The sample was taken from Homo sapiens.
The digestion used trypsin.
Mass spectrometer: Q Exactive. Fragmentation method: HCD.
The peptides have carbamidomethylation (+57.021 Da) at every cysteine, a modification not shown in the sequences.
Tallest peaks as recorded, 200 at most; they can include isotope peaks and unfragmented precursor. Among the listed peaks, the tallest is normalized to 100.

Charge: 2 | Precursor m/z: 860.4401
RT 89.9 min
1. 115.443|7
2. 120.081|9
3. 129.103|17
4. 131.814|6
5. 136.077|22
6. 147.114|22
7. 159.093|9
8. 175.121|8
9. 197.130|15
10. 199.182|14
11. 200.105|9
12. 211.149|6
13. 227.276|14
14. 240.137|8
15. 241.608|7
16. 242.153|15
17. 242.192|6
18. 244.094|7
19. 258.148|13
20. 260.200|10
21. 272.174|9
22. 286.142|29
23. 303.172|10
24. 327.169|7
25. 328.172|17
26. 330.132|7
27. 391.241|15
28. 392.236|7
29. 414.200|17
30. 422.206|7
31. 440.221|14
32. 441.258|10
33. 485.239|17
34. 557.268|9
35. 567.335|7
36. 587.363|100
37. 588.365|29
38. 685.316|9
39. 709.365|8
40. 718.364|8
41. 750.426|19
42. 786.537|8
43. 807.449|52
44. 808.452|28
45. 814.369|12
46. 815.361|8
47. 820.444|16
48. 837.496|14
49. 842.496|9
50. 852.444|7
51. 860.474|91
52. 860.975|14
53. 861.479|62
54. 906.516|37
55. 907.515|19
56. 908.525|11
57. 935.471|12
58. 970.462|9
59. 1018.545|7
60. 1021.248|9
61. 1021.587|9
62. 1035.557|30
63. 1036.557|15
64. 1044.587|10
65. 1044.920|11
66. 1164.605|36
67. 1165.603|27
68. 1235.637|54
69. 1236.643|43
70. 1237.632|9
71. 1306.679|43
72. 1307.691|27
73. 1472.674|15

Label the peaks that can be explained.
y1 +K (147.114); y2 +I (260.200); y3 +M (391.241); y5 +PV (587.363); y6 +Y (750.426); y7 +G (807.449); y8 +V (906.516); y9 +E (1035.557); y10 +E (1164.605); y11 +A (1235.637); y12 +A (1306.679); b3 +DGL (286.142); b4 +Q (414.200); b5 +A (485.239); b7 +AE (685.316); b8 +E (814.369); b10 +VG (970.462); y1-H2O (129.103); y9-NH3 (1018.545); y13-NH3 2+ (709.365); a3 (258.148); PV internal (197.130); QA internal (200.105); LQ internal (242.153); PVM internal (328.172); AEE internal (330.132); PVMI internal (441.258); Imm-Y (136.077); y5 iso1 (588.365); y7 iso1 (808.452); y8 iso1 (907.515); y8 iso2 (908.525); y9 iso1 (1036.557); y10 iso1 (1165.603); y11 iso1 (1236.643); y12 iso1 (1307.691)

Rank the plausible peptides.
DGLQAAEEVGYPVMIK (very high)

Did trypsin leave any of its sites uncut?
Zero missed sites.

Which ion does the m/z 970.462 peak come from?
Identity of m/z 970.462: b10 - the first 10 residues (DGLQAAEEVG), charge 1+.